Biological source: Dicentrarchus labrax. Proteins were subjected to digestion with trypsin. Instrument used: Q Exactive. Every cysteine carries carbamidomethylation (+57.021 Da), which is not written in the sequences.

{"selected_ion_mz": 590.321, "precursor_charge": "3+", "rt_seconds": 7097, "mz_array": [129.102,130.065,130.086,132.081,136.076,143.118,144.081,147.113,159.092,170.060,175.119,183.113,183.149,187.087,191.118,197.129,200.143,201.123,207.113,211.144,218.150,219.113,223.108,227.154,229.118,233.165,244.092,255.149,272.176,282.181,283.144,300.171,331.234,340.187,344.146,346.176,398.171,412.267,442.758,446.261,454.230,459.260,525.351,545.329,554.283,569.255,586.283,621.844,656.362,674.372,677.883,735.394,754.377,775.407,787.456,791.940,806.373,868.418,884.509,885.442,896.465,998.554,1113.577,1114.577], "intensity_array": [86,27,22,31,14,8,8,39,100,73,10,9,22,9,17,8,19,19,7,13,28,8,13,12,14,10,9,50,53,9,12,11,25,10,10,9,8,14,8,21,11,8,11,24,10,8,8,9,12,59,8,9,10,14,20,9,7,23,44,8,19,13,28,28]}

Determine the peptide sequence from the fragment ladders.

The precursor m/z of 590.321 at charge 3+ translates to a neutral mass of 1767.941 Da.

Series: y; read from: C-terminus; start: water plus a proton (19.018):
y1 147.113: +128.095 = K
y2 218.150: +71.037 = A
y3 331.234: +113.084 = L/I
y4 446.261: +115.027 = D
y5 545.329: +99.068 = V
y6 674.372: +129.043 = E
y7 787.456: +113.084 = L/I
y8 884.509: +97.053 = P
y9 998.554: +114.045 = N
y10 1113.577: +115.023 = D
Going from the last y ion to the whole peptide (MH+): 655.37 = an unresolved gap

b series, read from the N-terminus, beginning at a proton (1.007):
b2 300.171: +299.164 = a gap, perhaps L/I + W
b 885.442: +585.271 = an unresolved gap

Across the two ladders, b 300.171 to the complement of y 1113.577: 356.21 = an unresolved gap

What the steps support is {299.164}{356.21}DNPLEVDLAK; they leave the rest open. L stands for leucine or isoleucine, which have the same mass.

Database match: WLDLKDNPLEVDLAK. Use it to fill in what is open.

299.164 Da is WL, whose residues add up to 299.163.
356.21 Da is DLK, whose residues add up to 356.206.
The peptide's calculated mass is 1767.941 Da.

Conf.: high
Ions assigned: y(1) (147.113), y(2) (218.150), y(3) (331.234), y(4) (446.261), y(5) (545.329), y(6) (674.372), y(7) (787.456), y(8) (884.509), y(8)++ (442.758), y(9) (998.554), y(10) (1113.577), y(12)++ (677.883), y(13)++ (735.394), y(14)++ (791.940), b(2) (300.171), b(7) (885.442), y(1)-H2O (129.102), y(1)-NH3 (130.086), y(2)-NH3 (201.123), y(6)-H2O (656.362), b(6)-NH3 (754.377), b(7)-NH3 (868.418), a(2) (272.176), internal PL-CO (183.149), internal PL (211.144), internal LD (229.118), internal PLE (340.187), internal EVD (344.146), internal NPLE (454.230), internal PLEVD (554.283), imm. W (159.092), y(10) isotope (1114.577)